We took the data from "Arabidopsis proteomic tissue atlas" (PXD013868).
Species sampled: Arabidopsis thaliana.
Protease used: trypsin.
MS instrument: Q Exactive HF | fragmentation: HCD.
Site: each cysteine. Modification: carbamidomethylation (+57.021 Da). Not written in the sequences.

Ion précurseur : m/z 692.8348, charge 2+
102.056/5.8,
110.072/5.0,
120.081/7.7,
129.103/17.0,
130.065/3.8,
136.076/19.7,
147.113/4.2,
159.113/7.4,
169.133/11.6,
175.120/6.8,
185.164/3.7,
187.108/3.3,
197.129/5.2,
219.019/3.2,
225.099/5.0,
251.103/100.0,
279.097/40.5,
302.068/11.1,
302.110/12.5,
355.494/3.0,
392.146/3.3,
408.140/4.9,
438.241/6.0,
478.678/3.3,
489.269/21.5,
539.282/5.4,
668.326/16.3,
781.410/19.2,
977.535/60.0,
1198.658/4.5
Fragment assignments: 147.113: y1+, 438.241: y3+, 539.282: y4+, 668.326: y5+, 781.410: y6+, 977.535: y8+, 489.269: y8++, 279.097: b2+, 408.140: b3+, 129.103: y1-H2O+, 251.103: a2+, 169.133: internal PV-CO, 197.129: internal PV, 102.056: Imm-E, 136.076: Imm-Y
Candidate: DYEPVIQ(deam)TYQK
Posterior probability: 99%
Matched intensity: 80%
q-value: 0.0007
Residues the ladder does not order: D1-Y2, P4-V5, Y9-Q10